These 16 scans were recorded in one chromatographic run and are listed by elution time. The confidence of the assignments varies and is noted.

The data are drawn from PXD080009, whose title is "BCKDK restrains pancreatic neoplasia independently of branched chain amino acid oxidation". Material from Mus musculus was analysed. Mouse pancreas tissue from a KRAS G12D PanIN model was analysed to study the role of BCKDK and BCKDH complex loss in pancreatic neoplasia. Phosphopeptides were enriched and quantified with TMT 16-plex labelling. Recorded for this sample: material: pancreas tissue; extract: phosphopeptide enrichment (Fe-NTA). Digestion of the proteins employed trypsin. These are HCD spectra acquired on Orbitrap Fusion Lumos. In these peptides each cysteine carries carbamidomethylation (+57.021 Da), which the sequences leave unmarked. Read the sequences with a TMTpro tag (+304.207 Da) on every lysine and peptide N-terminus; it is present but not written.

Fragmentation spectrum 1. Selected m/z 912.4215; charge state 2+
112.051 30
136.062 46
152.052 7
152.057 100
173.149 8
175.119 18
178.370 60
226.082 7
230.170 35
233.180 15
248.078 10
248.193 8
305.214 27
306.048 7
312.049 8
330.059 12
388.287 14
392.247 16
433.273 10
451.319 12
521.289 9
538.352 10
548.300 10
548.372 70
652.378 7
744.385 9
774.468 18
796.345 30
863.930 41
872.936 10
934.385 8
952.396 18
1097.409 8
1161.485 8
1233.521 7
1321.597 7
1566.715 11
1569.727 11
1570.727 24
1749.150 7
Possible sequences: {"SECDSS[+79.9663]PEPK": 0.65, "SECDS[+79.9663]SPEPK": 0.35}
Same sequence; the site is what is uncertain.
Neutral mass: 1822.828 Da
Fragment annotation (top candidate):
548.372 → y2
796.345 → b4
305.214 → whole tag
774.468 → y4
952.396 → b6-H3PO4
392.247 → b1
451.319 → y1
521.289 → b2

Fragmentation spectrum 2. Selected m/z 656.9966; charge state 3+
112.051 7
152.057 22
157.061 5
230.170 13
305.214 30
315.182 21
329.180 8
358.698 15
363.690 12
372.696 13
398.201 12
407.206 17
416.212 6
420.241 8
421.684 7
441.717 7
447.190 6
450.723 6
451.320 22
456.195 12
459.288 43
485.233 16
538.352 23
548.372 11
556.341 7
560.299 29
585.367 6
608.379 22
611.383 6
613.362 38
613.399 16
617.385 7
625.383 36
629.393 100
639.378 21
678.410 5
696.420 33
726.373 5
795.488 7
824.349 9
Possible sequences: {"DAS[+79.9663]PSSSSAVASSK": 0.99}
Molecular formula: C66[13C]14H136N17[15N]4O33P | Share of listed intensity explained: 30% | Neutral mass: 1967.968 Da
Fragment annotation:
625.383 → y3
696.420 → y4
305.214 → whole tag
560.299 → b3-H3PO4
538.352 → y2
451.320 → y1
824.349 → b5-H2O
329.180 → SAVA internal
420.241 → b1
795.488 → y5
678.410 → y4-H2O

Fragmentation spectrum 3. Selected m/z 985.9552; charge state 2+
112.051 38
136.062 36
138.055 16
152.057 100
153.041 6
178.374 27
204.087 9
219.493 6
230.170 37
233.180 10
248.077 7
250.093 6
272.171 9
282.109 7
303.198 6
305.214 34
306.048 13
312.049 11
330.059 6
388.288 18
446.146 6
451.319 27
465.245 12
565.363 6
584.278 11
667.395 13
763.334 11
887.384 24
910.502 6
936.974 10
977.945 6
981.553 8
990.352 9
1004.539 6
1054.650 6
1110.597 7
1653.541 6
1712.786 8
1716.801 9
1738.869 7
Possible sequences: {"CNS[+79.9663]DESNLSEK": 0.99}
Molecular formula: C64[13C]14H130N17[15N]4O33PS | Share of listed intensity explained: 22% | Neutral mass: 1969.896 Da
Fragment annotation:
305.214 → whole tag
451.319 → y1
667.395 → y3
465.245 → b1
763.334 → b4-H3PO4
936.974 → precursor-H3PO4^2
990.352 → b5
981.553 → y6
1110.597 → y7

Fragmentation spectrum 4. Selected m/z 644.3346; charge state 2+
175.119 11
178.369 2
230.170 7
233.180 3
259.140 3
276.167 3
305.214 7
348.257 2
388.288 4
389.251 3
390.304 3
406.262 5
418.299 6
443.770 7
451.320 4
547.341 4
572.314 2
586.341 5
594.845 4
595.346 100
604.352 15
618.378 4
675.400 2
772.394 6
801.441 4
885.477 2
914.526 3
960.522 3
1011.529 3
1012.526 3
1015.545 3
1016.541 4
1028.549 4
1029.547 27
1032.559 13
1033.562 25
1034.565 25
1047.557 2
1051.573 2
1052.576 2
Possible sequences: {"LEAGGS[+79.9663]LTR": 0.99}
Molecular formula: C45[13C]7H92N13[15N]2O20P | Share of listed intensity explained: 47% | Neutral mass: 1286.655 Da
Fragment annotation:
595.346 → precursor-H3PO4^2
175.119 → y1
305.214 → whole tag
772.394 → y8-H3PO4
418.299 → b1
547.341 → b2
618.378 → b3
801.441 → b6-H3PO4
914.526 → b7-H3PO4
389.251 → y3
276.167 → y2
390.304 → a1
259.140 → y2-NH3
572.314 → y6-H3PO4
675.400 → b4

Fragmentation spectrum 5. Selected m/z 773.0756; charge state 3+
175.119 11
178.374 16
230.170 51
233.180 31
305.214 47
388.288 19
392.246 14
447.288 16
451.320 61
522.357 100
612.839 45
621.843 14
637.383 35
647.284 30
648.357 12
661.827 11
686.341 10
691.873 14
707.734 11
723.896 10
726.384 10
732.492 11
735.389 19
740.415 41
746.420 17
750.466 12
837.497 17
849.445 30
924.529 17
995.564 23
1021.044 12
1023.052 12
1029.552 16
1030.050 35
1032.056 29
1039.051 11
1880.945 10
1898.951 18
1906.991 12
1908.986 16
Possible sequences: {"SKS[+79.9663]ESDASSLDAK": 0.90}
Molecular formula: C76[13C]21H165N18[15N]6O37P | Share of listed intensity explained: 56% | Neutral mass: 2316.205 Da
Fragment annotation:
522.357 → y2
451.320 → y1
305.214 → whole tag
612.839 → b6-H3PO4^2
740.415 → precursor-H3PO4^3
637.383 → y3
849.445 → b11-H3PO4^2
995.564 → y7
735.389 → b9-H3PO4^2
924.529 → y6
837.497 → y5
447.288 → b3-H3PO4^2
392.246 → b1
691.873 → b8-H3PO4^2
750.466 → y4
648.357 → b7-H3PO4^2
661.827 → b6^2

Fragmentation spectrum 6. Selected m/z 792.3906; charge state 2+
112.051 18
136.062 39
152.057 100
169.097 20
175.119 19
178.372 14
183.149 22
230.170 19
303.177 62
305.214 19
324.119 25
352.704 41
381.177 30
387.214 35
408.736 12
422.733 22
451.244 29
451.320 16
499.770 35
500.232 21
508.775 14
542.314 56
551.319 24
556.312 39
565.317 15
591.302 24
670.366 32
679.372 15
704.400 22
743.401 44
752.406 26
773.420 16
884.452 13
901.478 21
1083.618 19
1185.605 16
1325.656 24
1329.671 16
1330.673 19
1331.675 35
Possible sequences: {"QDS[+79.9663]AGPILDGAR": 0.60, "none of these": 0.40}
Neutral mass: 1582.767 Da
Fragment annotation:
303.177 → y3
743.401 → precursor-H3PO4^2
175.119 → y1
305.214 → whole tag

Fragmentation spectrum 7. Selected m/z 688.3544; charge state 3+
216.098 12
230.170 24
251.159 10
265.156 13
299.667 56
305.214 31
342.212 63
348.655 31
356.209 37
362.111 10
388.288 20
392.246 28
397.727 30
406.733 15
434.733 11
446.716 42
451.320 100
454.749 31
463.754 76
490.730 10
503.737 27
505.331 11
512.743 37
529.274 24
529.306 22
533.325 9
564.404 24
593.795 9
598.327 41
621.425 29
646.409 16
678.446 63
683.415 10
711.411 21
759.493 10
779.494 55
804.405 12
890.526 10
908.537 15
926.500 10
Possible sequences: {"SHS[+79.9663]ITNMETGGLK": 0.99}
Molecular formula: C72[13C]14H146N19[15N]4O30PS | Share of listed intensity explained: 75% | Neutral mass: 2062.041 Da
Fragment annotation:
451.320 → y1
463.754 → b6-H3PO4^2
678.446 → y4
299.667 → b3-H3PO4^2
779.494 → y5
446.716 → b5-H2O^2
598.327 → b3-H3PO4
356.209 → b4-H3PO4^2
512.743 → b6^2
305.214 → whole tag
348.655 → b3^2
621.425 → y3
392.246 → b1
503.737 → b6-H2O^2
564.404 → y2
529.274 → b7-H3PO4^2
529.306 → b2
711.411 → b4-H3PO4
406.733 → b5-H3PO4^2
908.537 → y6
265.156 → b2^2
216.098 → TN internal
926.500 → b6-H3PO4
890.526 → y6-H2O
593.795 → b8-H3PO4^2

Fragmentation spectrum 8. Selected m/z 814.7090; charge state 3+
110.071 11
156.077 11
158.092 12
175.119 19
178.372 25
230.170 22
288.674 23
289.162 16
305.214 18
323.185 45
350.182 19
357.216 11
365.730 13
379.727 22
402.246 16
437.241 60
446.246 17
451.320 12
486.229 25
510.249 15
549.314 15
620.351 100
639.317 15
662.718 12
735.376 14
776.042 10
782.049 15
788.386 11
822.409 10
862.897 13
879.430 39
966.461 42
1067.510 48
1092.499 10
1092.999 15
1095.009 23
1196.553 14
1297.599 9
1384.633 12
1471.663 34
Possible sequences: {"RDS[+79.9663]LDSSTETSGSDAFLGGR": 0.99}
Molecular formula: C90[13C]7H158N27[15N]2O42P | Share of listed intensity explained: 73% | Neutral mass: 2441.105 Da
Fragment annotation:
620.351 → y6
437.241 → b5-H3PO4^2
1067.510 → y11
323.185 → b3-H3PO4^2
966.461 → y10
879.430 → y9
1471.663 → y15
486.229 → b5^2
288.674 → b2^2
379.727 → b4-H3PO4^2
175.119 → y1
305.214 → whole tag
289.162 → y3
402.246 → y4
549.314 → y5
639.317 → b9-H3PO4^2
782.049 → precursor-H3PO4^3
735.376 → y7
1196.553 → y12
862.897 → b14-H3PO4^2
1384.633 → y14
158.092 → y1-NH3
822.409 → y8
1297.599 → y13

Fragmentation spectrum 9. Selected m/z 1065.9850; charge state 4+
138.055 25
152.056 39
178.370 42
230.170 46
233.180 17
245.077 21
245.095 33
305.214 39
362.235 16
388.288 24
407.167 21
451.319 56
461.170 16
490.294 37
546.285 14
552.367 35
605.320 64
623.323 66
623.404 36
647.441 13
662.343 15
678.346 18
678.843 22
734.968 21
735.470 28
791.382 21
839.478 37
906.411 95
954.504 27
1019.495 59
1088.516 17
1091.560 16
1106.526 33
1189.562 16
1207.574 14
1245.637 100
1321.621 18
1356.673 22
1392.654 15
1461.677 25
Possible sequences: {"GQNGEDLSTGGAS[+79.9663]PSAEGEPM[+15.9949]SESLVQPGHDSEATK": 0.25, "GQNGEDLSTGGASPS[+79.9663]AEGEPM[+15.9949]SESLVQPGHDSEATK": 0.20, "GQNGEDLSTGGASPSAEGEPM[+15.9949]SES[+79.9663]LVQPGHDSEATK": 0.15, "GQNGEDLSTGGASPSAEGEPM[+15.9949]S[+79.9663]ESLVQPGHDSEATK": 0.15, "none of these": 0.25}
Same sequence; the site is what is uncertain.
Neutral mass: 4259.911 Da
Fragment annotation (top candidate):
1245.637 → y9
623.323 → y9^2
451.319 → y1
305.214 → whole tag
839.478 → y5
490.294 → b2
623.404 → y3
552.367 → y2
245.095 → PM[+15.9949] internal
954.504 → y6
678.843 → y10-NH3^2
1356.673 → y10-NH3
245.077 → ED internal
407.167 → PGHD internal
678.346 → y10-H2O^2
1088.516 → b8-NH3
362.235 → b1
1091.560 → y7
461.170 → EPM[+15.9949]S internal
1189.562 → b9-NH3
546.285 → y7^2

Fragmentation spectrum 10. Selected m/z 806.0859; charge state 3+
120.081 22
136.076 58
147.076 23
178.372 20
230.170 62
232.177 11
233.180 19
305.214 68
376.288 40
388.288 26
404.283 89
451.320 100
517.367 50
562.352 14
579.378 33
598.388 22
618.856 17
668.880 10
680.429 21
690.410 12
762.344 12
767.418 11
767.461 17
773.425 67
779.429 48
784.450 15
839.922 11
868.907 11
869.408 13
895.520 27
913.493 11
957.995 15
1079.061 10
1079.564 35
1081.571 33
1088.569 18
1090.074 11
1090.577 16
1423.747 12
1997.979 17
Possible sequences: {"VIYSQPSTRS[+79.9663]EGEFK": 0.90, "VIYSQPS[+79.9663]TRSEGEFK": 0.05}
Same sequence; the site is what is uncertain.
Molecular formula: C92[13C]14H169N22[15N]4O35P | Share of listed intensity explained: 60% | Neutral mass: 2415.236 Da
Fragment annotation (top candidate):
451.320 → y1
404.283 → b1
305.214 → whole tag
773.425 → precursor-H3PO4^3
136.076 → immonium Y
517.367 → b2
376.288 → a1
895.520 → b5
120.081 → immonium F
598.388 → y2
680.429 → b3
767.461 → b4
784.450 → y4
957.995 → y14-H3PO4^2
869.408 → y12^2 iso1
1423.747 → y10-H3PO4
913.493 → y5
868.907 → y12^2
767.418 → y4-NH3
668.880 → b9^2

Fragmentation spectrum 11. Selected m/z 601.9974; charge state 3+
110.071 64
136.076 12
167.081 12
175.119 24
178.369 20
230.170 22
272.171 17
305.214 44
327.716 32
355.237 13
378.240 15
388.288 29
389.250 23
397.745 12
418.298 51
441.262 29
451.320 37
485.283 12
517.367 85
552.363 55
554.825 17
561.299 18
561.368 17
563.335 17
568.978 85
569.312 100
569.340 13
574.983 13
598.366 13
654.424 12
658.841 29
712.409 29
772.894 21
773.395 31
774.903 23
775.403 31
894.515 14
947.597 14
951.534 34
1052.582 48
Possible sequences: {"LVHTGS[+79.9663]LNINVPR": 0.98}
Molecular formula: C70[13C]7H132N21[15N]2O24P | Share of listed intensity explained: 48% | Neutral mass: 1802.970 Da
Fragment annotation:
517.367 → b2
110.071 → immonium H
418.298 → b1
1052.582 → y10-H3PO4
305.214 → whole tag
951.534 → y9-H3PO4
327.716 → b3^2
441.262 → b6-H3PO4^2
712.409 → y6
175.119 → y1
272.171 → y2
554.825 → b8-H3PO4^2
378.240 → b4^2
894.515 → y8-H3PO4
569.340 → precursor-H3PO4^3
598.366 → y5
654.424 → b3
397.745 → b5-H2O^2
485.283 → y4

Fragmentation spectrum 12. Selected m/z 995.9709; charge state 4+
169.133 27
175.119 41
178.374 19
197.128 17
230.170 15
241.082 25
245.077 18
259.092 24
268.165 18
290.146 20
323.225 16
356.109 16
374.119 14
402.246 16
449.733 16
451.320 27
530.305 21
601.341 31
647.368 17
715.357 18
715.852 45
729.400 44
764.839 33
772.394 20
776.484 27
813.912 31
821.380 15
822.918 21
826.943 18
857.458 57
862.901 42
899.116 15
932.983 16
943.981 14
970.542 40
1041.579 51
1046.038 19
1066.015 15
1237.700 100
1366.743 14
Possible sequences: {"RGNNSAVGS[+79.9663]NADLTIEEDEEEEPVALQQAQQVR": 0.50, "RGNNS[+79.9663]AVGSNADLTIEEDEEEEPVALQQAQQVR": 0.40, "none of these": 0.10}
Same sequence; the site is what is uncertain.
Neutral mass: 3979.854 Da
Fragment annotation (top candidate):
1237.700 → y11
857.458 → y7
1041.579 → y9
729.400 → y6
862.901 → b14-NH3^2
175.119 → y1
970.542 → y8
601.341 → y5
169.133 → PV-CO internal
241.082 → EE-H2O internal
259.092 → EE internal
530.305 → y4
245.077 → ED internal
715.357 → b12-H3PO4^2
268.165 → PVA internal
197.128 → PV internal
356.109 → EED-H2O internal
402.246 → y3
374.119 → EED internal
1366.743 → y12

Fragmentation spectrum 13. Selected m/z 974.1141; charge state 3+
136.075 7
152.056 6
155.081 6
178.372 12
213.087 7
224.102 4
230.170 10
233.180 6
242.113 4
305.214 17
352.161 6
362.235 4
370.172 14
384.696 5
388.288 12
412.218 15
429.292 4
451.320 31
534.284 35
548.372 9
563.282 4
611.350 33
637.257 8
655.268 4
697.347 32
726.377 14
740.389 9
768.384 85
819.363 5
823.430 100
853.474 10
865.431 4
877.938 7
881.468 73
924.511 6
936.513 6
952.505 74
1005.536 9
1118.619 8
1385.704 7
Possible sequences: {"GGDYALAPGS[+79.9663]QTSDLS[+79.9663]LPDCK": 0.55, "GGDYALAPGSQTS[+79.9663]DLS[+79.9663]LPDCK": 0.30, "GGDYALAPGSQT[+79.9663]SDLS[+79.9663]LPDCK": 0.15}
Same sequence; the site is what is uncertain.
Neutral mass: 2919.320 Da
Fragment annotation (top candidate):
823.430 → y4
768.384 → b5
952.505 → b7
881.468 → b6
534.284 → b3
611.350 → y2
697.347 → b4
451.320 → y1
305.214 → whole tag
412.218 → y4^2
726.377 → y3
853.474 → a6
1005.536 → y6-H3PO4
740.389 → a5
1118.619 → y7-H3PO4
213.087 → PD internal
136.075 → immonium Y
936.513 → y5
155.081 → PG internal
924.511 → a7
362.235 → b1

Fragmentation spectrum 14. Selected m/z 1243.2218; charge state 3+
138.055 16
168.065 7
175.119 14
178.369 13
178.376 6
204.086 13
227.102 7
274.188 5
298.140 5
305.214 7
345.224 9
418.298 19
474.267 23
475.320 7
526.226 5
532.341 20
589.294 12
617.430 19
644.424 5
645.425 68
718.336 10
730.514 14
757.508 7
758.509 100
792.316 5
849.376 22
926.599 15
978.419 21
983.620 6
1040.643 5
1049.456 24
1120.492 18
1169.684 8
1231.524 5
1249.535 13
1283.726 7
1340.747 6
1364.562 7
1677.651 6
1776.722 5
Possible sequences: {"LGGLLPAGGENGPEATDVS[+79.9663]DEDEAAEMEDEAVR": 0.98}
Molecular formula: C144[13C]7H241N38[15N]2O65PS | Share of listed intensity explained: 88% | Neutral mass: 3726.644 Da
Fragment annotation:
758.509 → b5
645.425 → b4
1049.456 → y9
474.267 → y4
849.376 → y7
978.419 → y8
532.341 → b3
418.298 → b1
617.430 → a4
1120.492 → y10
926.599 → b7
175.119 → y1
730.514 → a5
1249.535 → y11
589.294 → y5
718.336 → y6
345.224 → y3
1169.684 → b10
1283.726 → b11
1364.562 → y12
227.102 → PE internal
305.214 → whole tag
475.320 → b2
1677.651 → y15-H3PO4
1340.747 → b12
983.620 → b8
1040.643 → b9
1776.722 → y16-H3PO4
298.140 → PEA internal
1231.524 → y11-H2O
526.226 → PAGGEN internal
274.188 → y2

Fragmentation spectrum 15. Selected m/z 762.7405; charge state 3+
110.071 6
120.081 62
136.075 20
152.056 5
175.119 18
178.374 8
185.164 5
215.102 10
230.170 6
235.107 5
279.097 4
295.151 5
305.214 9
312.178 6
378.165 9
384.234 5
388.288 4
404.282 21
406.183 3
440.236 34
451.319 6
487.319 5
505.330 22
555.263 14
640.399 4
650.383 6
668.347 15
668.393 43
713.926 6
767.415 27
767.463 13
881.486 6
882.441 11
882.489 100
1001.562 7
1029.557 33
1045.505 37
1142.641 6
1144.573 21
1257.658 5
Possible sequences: {"VTYVDFLVYDVLDQHR": 0.99}
Molecular formula: C100[13C]7H161N23[15N]2O30 | Share of listed intensity explained: 91% | Neutral mass: 2285.200 Da
Fragment annotation:
882.489 → b5
120.081 → immonium F
668.393 → b3
1045.505 → y8
440.236 → y3
1029.557 → b6
767.415 → y6
505.330 → b2
404.282 → b1
1144.573 → y9
136.075 → immonium Y
175.119 → y1
668.347 → y5
555.263 → y4
767.463 → b4
882.441 → y7
215.102 → VD internal
305.214 → whole tag
378.165 → YVD internal
1001.562 → a6
1142.641 → b7
312.178 → y2
110.071 → immonium H
650.383 → b3-H2O
487.319 → b2-H2O
1257.658 → y10
295.151 → y2-NH3
640.399 → a3
279.097 → YD internal

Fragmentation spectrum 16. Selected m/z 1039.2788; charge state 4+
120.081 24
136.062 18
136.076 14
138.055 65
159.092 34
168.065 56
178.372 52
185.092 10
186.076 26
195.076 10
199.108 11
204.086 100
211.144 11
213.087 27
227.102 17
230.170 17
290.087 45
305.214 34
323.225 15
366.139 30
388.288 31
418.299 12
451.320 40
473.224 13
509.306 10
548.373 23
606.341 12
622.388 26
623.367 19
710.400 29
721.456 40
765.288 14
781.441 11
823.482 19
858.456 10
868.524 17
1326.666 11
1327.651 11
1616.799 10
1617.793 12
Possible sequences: {"GFIVFNNDDWALSATLQTGLPAGTYCDVISGDK": 0.90}
Molecular formula: C174[13C]14H287N41[15N]4O58S | Share of listed intensity explained: 33% | Neutral mass: 4153.086 Da
Fragment annotation:
451.320 → y1
721.456 → b4
305.214 → whole tag
159.092 → immonium W
710.400 → y4
622.388 → b3
120.081 → immonium F
623.367 → y3
823.482 → y5
868.524 → b5
136.076 → immonium Y
606.341 → y3-NH3
1326.666 → b9
509.306 → b2